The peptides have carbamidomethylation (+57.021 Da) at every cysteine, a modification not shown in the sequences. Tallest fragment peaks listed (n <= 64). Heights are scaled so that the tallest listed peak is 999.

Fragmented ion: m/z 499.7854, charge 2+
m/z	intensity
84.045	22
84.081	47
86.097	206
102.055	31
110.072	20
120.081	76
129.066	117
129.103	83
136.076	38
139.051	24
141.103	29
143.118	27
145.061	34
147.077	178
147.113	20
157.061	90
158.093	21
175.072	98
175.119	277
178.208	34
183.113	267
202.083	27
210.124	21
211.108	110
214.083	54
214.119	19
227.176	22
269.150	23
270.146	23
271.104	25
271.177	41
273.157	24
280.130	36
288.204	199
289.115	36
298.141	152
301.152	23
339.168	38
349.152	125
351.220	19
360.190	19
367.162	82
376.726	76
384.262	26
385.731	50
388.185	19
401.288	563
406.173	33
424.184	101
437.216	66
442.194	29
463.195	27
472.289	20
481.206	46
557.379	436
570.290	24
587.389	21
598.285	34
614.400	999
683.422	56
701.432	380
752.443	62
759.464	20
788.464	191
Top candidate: (+42.01)-NDLVNLLR
Probability: 98%
Elemental formula: C43H75N13O14
Explained intensity: 44%
Bond coverage: 5 of 7
Observed mass: 997.556 Da
Fragment annotation: y1 +R (175.119); y2 +L (288.204); y3 +L (401.288); y5 +VN (614.400); b1 +(+42.01)-N (157.061); b5 (598.285); y1-NH3 (158.093); y2-NH3 (271.177); y3-NH3 (384.262); b3-H2O (367.162); a1 (129.066); a5 (570.290); internal-VN (214.119); internal-LL (227.176); Imm-L/I (86.097)

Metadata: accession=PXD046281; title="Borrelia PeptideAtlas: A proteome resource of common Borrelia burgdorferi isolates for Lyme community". This sample is of Borreliella burgdorferi origin. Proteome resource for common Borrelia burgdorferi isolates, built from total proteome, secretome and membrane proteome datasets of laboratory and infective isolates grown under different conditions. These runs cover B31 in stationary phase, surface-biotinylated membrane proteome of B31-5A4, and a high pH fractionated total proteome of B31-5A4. Recorded for this sample: run type: fraction series; strain: B31-5A4; extract: total proteome, high pH reversed-phase fractionation; fraction: fraction 3.